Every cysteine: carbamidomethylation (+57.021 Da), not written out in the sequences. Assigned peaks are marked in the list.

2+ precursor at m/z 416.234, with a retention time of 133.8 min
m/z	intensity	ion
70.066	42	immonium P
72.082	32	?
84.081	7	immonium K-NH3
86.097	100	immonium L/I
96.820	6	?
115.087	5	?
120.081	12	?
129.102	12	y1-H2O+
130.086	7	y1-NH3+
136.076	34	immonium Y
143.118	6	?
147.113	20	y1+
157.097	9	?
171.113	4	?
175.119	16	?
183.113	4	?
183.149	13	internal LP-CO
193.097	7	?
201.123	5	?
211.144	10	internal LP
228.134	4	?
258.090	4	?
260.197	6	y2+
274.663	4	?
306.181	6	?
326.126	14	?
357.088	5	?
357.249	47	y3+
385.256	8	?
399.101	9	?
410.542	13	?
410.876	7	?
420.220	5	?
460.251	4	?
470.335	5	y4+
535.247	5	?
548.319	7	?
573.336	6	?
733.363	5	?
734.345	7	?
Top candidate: [-17.0265]-QSYLPLK
How sure: 98%
Modified residues: cyclisation to pyroglutamate on the N-terminus
Molecular formula: C40H62N8O11
Monoisotopic mass: 830.4538 Da
Cleavages seen: 4 of 6
Precursor neutral mass: 830.453 Da
Stretches of unproven order: Q1-Y3

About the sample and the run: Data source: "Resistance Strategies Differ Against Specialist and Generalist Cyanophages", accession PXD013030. Sample details: organism: Synechococcus; treatment: uninfected. The protease here was trypsin. Instrument used: Q Exactive. Fragmentation used: HCD.